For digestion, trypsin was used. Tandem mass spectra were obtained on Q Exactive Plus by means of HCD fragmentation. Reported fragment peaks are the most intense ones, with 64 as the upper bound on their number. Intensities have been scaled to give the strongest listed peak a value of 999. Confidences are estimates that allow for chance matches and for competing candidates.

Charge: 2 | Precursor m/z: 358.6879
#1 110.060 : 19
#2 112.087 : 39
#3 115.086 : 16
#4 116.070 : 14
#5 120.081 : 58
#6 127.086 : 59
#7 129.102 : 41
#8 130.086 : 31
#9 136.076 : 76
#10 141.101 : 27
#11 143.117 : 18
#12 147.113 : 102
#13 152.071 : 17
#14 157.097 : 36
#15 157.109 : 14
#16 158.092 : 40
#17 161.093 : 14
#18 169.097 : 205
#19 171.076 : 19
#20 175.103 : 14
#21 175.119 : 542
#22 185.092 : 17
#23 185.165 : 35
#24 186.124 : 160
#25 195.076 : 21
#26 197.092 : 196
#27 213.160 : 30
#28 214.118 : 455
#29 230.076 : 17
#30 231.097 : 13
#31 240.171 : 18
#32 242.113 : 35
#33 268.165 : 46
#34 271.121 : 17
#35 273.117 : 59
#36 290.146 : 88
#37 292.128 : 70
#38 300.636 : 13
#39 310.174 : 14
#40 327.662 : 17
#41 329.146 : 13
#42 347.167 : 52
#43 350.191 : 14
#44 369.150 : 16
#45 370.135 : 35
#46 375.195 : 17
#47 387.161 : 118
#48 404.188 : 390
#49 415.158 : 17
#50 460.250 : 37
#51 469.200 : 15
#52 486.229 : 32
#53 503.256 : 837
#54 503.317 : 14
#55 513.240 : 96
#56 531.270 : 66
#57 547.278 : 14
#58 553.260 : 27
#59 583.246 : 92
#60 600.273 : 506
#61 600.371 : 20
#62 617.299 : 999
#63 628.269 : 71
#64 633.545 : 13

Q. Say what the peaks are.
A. 175.12 -> y1, 290.15 -> y2, 347.17 -> y3, 404.19 -> y4, 503.26 -> y5, 617.30 -> y6, 214.12 -> b2, 157.11 -> y1-H2O, 158.09 -> y1-NH3, 273.12 -> y2-NH3, 387.16 -> y4-NH3, 486.23 -> y5-NH3, 600.27 -> y6-NH3, 300.64 -> y6-NH3 2+, 197.09 -> b2-NH3, 186.12 -> a2, 129.10 -> int. VG-CO, 157.10 -> int. VG, 230.08 -> int. GGD, 329.15 -> int. VGGD, 112.09 -> imm(R-NH3)

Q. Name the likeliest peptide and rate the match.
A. VNVGGDR
How sure: 99%

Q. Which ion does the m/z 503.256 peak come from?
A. The peak at m/z 503.256 is the ion y5, which here means the last 5 residues (VGGDR), charge 1+.

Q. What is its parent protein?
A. Uncharacterized protein (AXG93_815s1480, A0A176W1X0), residues 352 to 358.